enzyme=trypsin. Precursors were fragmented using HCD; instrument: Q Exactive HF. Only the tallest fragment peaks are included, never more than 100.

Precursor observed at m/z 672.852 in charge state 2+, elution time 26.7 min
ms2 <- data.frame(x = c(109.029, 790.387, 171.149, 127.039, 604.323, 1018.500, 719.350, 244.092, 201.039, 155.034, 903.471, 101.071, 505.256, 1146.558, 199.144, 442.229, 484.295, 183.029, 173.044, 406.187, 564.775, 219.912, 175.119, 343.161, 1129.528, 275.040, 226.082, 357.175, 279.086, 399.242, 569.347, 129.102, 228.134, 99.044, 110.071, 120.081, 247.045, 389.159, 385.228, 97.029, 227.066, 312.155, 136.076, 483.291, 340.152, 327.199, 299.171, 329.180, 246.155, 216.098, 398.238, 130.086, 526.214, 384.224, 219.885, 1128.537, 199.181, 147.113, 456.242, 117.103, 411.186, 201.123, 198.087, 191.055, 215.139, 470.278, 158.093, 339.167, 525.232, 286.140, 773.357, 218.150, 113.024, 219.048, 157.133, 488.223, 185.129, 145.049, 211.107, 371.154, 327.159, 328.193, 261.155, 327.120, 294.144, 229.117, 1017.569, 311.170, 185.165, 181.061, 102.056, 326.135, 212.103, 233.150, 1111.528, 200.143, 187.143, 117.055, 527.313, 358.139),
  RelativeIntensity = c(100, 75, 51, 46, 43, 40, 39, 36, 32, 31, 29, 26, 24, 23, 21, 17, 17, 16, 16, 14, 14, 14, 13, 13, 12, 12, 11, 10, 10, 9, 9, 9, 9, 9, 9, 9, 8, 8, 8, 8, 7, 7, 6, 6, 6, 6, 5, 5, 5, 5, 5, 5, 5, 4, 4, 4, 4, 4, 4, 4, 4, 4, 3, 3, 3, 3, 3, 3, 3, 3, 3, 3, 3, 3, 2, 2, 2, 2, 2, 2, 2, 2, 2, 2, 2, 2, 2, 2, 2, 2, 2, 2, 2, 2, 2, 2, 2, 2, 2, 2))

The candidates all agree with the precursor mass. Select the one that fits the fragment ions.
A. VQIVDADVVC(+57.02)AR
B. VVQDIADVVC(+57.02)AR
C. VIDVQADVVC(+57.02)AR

Selected: B, VVQDIADVVC(+57.02)AR. Matches (b and y ions) = 8 for A, 13 for B and 8 for C.

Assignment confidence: 99%
Fragment ions: 175.119: y1, 246.155: y2, 406.187: y3, 505.256: y4, 604.323: y5, 719.350: y6, 790.387: y7, 903.471: y8, 1018.500: y9, 1146.558: y10, 199.144: b2, 327.199: b3, 442.229: b4, 158.093: y1-NH3, 389.159: y3-NH3, 773.357: y7-NH3, 1128.537: y10-H2O, 1129.528: y10-NH3, 564.775: y10-H2O++, 171.149: a2, 157.133: internal-IA-CO, 185.129: internal-IA, 201.123: internal-DI-CO, 216.098: internal-QD-CO, 228.134: internal-VQ, 229.117: internal-DI, 244.092: internal-QD, 286.140: internal-ADV, 343.161: internal-VQD, 357.175: internal-QDI, 456.242: internal-VQDI, 101.071: imm. Q